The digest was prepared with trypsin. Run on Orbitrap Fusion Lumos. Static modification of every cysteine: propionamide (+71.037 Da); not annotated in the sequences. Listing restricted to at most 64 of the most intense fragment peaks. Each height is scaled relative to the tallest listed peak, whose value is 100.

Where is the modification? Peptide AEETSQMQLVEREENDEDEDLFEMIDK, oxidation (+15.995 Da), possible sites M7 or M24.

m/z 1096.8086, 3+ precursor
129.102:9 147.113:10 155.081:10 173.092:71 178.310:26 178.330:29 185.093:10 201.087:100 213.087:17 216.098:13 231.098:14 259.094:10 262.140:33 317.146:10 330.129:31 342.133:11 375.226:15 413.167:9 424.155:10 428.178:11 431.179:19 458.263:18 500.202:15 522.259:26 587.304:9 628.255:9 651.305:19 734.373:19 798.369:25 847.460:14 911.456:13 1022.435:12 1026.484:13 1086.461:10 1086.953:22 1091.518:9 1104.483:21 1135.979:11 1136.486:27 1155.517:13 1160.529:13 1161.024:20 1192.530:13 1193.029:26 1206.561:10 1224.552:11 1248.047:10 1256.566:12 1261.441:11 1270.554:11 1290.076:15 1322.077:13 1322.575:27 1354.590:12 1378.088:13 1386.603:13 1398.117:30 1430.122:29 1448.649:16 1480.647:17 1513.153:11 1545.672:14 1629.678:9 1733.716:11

The modification must be on M24, not on M7, to fit y4 at 522.259, y5 at 651.305 and y6 at 798.369. The peptide is AEETSQMQLVEREENDEDEDLFEM[Oxidation]IDK; the site is M24.

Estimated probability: 0.99
Assignments: 129.102 y1-H2O; 147.113 y1; 173.092 a2; 201.087 b2; 213.087 int(ET-H2O); 216.098 int(SQ); 231.098 int(ET); 259.094 int(EE); 262.140 y2; 317.146 y5-H2O^2+; 330.129 b3; 375.226 y3; 413.167 b4-H2O; 424.155 int(FEM[Oxidation]); 431.179 b4; 458.263 y4-CH4SO; 500.202 b5-H2O; 522.259 y4; 587.304 y5-CH4SO; 628.255 b6-H2O; 651.305 y5; 734.373 y6-CH4SO; 798.369 y6; 847.460 y7-CH4SO; 911.456 y7; 1026.484 y8; 1086.461 y17^2+; 1086.953 y17^2+ isotope; 1135.979 y18^2+; 1136.486 y18^2+ isotope; 1155.517 y9; 1160.529 y19-CH4SO^2+; 1161.024 y19-CH4SO^2+ isotope; 1192.530 y19^2+; 1193.029 y19^2+ isotope; 1206.561 y10-CH4SO; 1224.552 y20-CH4SO^2+; 1248.047 y20-NH3^2+; 1256.566 y20^2+; 1270.554 y10; 1290.076 y21-CH4SO^2+; 1322.077 y21^2+; 1322.575 y21^2+ isotope